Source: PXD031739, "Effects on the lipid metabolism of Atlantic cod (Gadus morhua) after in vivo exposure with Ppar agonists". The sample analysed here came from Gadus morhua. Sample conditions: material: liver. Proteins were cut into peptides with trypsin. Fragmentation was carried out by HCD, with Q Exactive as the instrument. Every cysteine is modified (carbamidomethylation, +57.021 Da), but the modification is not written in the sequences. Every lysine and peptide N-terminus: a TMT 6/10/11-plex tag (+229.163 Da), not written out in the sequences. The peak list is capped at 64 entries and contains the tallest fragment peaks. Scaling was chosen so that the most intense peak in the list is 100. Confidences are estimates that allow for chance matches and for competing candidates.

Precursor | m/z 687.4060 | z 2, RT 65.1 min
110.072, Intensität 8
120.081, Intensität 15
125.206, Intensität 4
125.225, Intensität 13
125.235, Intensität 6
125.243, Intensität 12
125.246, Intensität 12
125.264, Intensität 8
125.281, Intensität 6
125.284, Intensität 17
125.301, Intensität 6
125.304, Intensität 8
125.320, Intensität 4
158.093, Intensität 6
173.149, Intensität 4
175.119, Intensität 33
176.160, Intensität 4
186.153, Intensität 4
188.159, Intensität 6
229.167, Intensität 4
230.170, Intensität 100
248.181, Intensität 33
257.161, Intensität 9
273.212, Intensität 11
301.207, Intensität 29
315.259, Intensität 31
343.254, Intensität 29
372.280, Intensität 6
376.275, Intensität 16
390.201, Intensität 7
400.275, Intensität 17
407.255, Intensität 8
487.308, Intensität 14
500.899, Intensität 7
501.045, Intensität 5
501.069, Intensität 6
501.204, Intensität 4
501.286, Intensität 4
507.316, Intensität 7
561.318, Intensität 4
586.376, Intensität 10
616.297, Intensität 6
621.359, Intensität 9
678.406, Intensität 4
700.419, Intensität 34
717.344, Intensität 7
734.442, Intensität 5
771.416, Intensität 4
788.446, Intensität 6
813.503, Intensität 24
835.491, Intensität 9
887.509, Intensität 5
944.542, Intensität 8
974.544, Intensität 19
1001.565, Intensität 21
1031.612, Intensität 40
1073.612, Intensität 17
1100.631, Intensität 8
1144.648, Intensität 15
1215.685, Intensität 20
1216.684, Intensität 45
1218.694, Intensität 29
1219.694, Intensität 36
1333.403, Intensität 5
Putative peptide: AVSVNLMGVVR - very likely
Molecular formula: C57[13C]4H109N16[15N]O16S | Calculated monoisotopic mass: 1372.8063 Da | Intensity explained: 43% | Species: Gadus morhua | Observed mass: 1372.797 Da
Peak identities: 158.093: y1-NH3, 175.119: y1, 230.170: whole tag, 257.161: y2-NH3, 273.212: a1, 301.207: b1, 372.280: a2, 400.275: b2, 487.308: b3, 561.318: y5, 586.376: b4, 678.406: precursor-H2O²⁺, 700.419: b5, 771.416: y7-NH3, 788.446: y7, 813.503: b6, 887.509: y8, 944.542: b7, 974.544: y9, 1001.565: b8, 1073.612: y10, 1100.631: b9
Another precursor seems to contribute: IPVTLNMK (2+), giving 376.275: y1, 507.316: y2, 621.359: y3, 734.442: y4, 835.491: y5, 1031.612: y7